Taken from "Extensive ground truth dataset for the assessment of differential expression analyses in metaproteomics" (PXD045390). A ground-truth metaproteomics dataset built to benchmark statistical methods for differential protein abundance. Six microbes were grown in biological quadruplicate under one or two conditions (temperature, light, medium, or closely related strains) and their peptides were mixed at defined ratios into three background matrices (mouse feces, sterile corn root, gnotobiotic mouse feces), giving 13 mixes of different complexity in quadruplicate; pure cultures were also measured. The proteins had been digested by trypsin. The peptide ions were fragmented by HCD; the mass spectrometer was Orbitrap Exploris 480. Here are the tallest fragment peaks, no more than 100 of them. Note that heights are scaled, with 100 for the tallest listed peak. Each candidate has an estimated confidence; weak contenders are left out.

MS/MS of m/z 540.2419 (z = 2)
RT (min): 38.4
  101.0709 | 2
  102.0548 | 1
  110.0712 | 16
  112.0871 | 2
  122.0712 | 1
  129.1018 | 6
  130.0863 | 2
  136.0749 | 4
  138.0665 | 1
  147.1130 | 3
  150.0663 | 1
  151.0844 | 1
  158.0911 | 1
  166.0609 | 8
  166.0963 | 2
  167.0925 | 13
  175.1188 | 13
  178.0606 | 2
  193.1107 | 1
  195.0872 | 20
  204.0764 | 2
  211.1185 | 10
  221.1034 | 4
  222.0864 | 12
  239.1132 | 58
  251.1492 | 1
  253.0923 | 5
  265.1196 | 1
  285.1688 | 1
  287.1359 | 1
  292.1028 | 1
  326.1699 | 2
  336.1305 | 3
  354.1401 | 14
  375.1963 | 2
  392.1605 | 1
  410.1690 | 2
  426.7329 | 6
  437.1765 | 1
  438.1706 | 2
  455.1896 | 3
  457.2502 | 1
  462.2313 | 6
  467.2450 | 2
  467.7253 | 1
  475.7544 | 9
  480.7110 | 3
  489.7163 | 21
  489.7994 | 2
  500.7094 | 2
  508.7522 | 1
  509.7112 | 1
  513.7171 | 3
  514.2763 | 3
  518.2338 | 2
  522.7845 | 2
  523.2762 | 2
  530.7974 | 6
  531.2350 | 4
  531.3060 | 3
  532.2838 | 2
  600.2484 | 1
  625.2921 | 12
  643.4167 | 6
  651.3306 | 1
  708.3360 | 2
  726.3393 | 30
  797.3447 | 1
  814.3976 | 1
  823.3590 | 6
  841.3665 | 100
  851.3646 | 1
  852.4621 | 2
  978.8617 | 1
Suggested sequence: THDTYSAER, probability 0.99
Modifications: none | Monoisotopic mass: 1078.4680 Da | Intensity explained: 69% | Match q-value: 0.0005 | Precursor neutral mass: 1078.469 Da | Specificity: one end was not made by the enzyme | Residues the ladder does not order: A7-E8
Marked peaks: {"102.0548": "imm(E)", "110.0712": "imm(H)", "112.0871": "imm(R-NH3)", "136.0749": "imm(Y)", "158.0911": "y1-NH3+", "175.1188": "y1+", "211.1185": "a2+", "221.1034": "b2-H2O+", "239.1132": "b2+", "253.0923": "int. HD", "265.1196": "int. TY", "287.1359": "y2-NH3+", "336.1305": "b3-H2O+", "354.1401": "b3+", "375.1963": "y3+", "437.1765": "b4-H2O+", "455.1896": "b4+", "462.2313": "y4+", "480.7110": "y8-H2O++", "489.7163": "y8++", "531.2350": "precursor-H2O++", "625.2921": "y5+", "708.3360": "y6-H2O+", "726.3393": "y6+", "823.3590": "y7-H2O+", "841.3665": "y7+"}